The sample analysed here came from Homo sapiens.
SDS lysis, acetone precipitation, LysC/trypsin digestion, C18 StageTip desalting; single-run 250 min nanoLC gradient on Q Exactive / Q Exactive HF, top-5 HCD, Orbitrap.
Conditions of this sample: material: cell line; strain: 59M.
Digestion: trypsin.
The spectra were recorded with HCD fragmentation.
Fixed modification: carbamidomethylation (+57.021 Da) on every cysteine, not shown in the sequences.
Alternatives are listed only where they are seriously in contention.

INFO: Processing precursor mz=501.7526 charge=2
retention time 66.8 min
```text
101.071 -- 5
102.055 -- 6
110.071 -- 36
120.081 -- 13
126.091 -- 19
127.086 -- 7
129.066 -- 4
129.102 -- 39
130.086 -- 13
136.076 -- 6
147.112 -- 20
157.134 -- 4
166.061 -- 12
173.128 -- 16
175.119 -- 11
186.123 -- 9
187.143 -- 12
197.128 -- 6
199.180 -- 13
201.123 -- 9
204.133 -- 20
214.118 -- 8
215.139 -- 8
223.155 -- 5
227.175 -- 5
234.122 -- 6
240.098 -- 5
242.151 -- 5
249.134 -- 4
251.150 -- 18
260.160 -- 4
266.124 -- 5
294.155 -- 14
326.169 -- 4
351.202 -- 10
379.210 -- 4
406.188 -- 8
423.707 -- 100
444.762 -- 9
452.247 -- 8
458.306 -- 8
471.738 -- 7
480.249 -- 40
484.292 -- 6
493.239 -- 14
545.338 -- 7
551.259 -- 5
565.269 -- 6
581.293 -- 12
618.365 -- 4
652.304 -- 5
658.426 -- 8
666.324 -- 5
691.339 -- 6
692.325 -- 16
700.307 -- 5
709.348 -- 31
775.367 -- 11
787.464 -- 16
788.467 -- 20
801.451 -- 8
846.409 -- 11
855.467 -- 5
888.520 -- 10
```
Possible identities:
#1 [Carbamyl]-IHQETFGK	very strong, 99%
Modified residues: carbamylation on the N-terminus; Monoisotopic mass: 1001.4930 Da; Precursor neutral mass: 1001.491 Da; Order taken from the database: none
Identified fragments: 147.112 = y(1), 204.133 = y(2), 351.202 = y(3), 452.247 = y(4), 581.293 = y(5), 709.348 = y(6), 846.409 = y(7), 423.707 = y(7)^2, 294.155 = b(2), 551.259 = b(4), 652.304 = b(5), 130.086 = y(1)-17, 186.123 = y(2)-18, 691.339 = y(6)-18, 692.325 = y(6)-17, 129.102 = a(1), 493.239 = precursor-17^2, 266.124 = int(HQ), 101.071 = Imm-Q, 102.055 = Imm-E, 110.071 = Imm-H, 120.081 = Imm-F